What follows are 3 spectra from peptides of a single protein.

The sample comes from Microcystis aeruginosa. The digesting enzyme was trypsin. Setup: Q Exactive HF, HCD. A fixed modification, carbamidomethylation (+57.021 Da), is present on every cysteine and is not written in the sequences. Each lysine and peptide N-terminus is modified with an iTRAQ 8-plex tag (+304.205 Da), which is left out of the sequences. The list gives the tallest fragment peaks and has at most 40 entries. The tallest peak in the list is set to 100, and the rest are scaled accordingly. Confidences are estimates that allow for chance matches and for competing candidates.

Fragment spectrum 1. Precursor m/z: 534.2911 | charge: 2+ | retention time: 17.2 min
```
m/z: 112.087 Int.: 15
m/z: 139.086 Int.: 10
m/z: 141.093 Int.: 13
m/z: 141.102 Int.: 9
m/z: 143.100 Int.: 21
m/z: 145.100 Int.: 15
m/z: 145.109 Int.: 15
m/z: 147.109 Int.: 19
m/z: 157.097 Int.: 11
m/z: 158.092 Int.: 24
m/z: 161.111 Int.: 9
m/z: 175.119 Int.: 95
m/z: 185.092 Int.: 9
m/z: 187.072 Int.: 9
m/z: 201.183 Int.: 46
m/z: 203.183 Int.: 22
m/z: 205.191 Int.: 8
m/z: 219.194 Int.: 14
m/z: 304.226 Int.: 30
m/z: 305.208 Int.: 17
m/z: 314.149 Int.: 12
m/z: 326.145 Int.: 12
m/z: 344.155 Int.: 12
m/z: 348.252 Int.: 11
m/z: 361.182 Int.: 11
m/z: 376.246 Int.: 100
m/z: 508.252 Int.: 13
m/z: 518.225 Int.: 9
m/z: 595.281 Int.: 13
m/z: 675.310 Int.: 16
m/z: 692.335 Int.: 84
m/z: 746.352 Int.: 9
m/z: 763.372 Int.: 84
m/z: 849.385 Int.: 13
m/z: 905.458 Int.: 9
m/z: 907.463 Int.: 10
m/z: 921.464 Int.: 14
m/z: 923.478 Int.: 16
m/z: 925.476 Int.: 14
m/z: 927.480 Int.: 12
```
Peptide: APSFGER
Probability correct: 0.99
Explained peaks: y1 = 175.119, y3 = 361.182, y4 = 508.252, y5 = 595.281, y6 = 692.335, b1 = 376.246, y1-NH3 = 158.092, y3-NH3 = 344.155, y6-NH3 = 675.310, a1 = 348.252, int. PS-CO = 157.097, int. PS = 185.092, int. GE = 187.072, int. PSFGE = 518.225, Imm-R-NH3 = 112.087

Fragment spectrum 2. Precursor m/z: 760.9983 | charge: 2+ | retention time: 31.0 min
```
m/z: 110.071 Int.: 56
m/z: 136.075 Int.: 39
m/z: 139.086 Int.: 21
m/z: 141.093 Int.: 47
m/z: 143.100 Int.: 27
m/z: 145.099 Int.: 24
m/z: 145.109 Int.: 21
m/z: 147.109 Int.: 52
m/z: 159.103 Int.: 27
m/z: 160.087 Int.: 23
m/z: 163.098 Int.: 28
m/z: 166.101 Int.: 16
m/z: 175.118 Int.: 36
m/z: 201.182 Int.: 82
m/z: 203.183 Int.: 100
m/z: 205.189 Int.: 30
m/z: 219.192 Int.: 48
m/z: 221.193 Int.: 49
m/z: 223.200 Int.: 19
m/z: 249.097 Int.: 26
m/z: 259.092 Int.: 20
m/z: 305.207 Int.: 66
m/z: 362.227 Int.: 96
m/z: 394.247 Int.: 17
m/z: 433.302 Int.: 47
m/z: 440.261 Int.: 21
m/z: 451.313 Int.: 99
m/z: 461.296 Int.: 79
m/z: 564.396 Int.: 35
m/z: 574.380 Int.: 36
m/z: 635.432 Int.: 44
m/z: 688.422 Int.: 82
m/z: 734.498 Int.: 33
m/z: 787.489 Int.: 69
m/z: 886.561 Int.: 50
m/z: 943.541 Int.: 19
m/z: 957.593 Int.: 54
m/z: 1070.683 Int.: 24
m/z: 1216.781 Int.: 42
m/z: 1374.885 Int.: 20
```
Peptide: GVLNVVAIK
Probability correct: 0.99
Explained peaks: y1 = 451.313, y2 = 564.396, y3 = 635.432, y4 = 734.498, b1 = 362.227, b2 = 461.296, b3 = 574.380, b4 = 688.422, b5 = 787.489, b6 = 886.561, b7 = 957.593, b8 = 1070.683, a2 = 433.302, cleaved tag = 305.207

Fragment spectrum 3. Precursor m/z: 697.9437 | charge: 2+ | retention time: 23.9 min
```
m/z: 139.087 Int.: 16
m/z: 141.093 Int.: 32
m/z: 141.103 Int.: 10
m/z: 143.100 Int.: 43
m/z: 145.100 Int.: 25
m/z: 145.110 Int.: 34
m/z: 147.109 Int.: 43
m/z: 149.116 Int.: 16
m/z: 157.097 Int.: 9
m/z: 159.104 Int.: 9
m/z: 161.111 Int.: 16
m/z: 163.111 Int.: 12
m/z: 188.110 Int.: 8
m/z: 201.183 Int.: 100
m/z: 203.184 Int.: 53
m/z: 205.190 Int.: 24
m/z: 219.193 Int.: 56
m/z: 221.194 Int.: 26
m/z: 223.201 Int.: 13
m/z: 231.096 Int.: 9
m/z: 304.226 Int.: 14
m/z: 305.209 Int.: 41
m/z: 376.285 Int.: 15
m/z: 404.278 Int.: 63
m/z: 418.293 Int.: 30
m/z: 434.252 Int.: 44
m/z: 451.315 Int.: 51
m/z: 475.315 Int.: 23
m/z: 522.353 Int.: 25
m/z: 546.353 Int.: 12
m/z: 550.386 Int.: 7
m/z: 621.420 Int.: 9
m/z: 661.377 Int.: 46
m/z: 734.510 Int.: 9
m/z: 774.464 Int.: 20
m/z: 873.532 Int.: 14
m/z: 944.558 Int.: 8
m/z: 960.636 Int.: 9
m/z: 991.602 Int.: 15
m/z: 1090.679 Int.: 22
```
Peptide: VAADIVAK
Probability correct: 0.99
Explained peaks: y1 = 451.315, y2 = 522.353, y3 = 621.420, y4 = 734.510, y7 = 991.602, b1 = 404.278, b2 = 475.315, b3 = 546.353, b4 = 661.377, b5 = 774.464, b6 = 873.532, b7 = 944.558, a1 = 376.285, cleaved tag = 305.209

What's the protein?
Chaperonin GroEL (groEL2, B0JMZ9).

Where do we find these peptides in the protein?
GVLNVVAIK (267-275), APSFGER (276-282), VAADIVAK (440-447).

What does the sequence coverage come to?
24/557 residues (4%).